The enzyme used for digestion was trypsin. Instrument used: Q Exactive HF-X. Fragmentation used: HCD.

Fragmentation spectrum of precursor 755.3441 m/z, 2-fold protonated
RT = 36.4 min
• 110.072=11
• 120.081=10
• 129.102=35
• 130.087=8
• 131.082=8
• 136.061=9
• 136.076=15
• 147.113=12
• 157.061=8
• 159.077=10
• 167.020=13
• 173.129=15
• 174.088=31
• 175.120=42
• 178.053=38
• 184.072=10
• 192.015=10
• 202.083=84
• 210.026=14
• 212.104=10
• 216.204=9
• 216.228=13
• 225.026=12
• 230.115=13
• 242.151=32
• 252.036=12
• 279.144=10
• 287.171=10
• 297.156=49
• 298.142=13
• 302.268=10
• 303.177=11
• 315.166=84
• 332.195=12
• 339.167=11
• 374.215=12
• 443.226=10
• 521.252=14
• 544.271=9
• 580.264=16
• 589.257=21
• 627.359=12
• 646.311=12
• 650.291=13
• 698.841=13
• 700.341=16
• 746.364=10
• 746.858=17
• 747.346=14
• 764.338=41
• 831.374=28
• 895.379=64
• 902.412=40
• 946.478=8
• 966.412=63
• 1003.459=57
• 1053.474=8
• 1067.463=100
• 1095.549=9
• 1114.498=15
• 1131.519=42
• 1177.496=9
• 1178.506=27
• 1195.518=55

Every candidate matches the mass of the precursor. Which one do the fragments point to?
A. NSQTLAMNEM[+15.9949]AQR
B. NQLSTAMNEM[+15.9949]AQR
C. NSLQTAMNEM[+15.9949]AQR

Answer: C

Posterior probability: 0.99
What each peak is: 174.09 a2, 175.12 y1, 184.07 b2-18, 202.08 b2, 212.10 QT-18 internal, 230.12 QT internal, 242.15 LQ internal, 287.17 a3, 297.16 b3-18, 298.14 b3-17, 303.18 y2, 315.17 b3, 374.22 y3, 443.23 b4, 521.25 y4, 544.27 b5, 589.26 y10-18(2+), 650.29 y5, 700.34 y6-64, 764.34 y6, 831.37 y7-64, 895.38 y7, 902.41 y8-64, 966.41 y8, 1003.46 y9-64, 1067.46 y9, 1131.52 y10-64, 1177.50 y10-18, 1178.51 y10-17, 1195.52 y10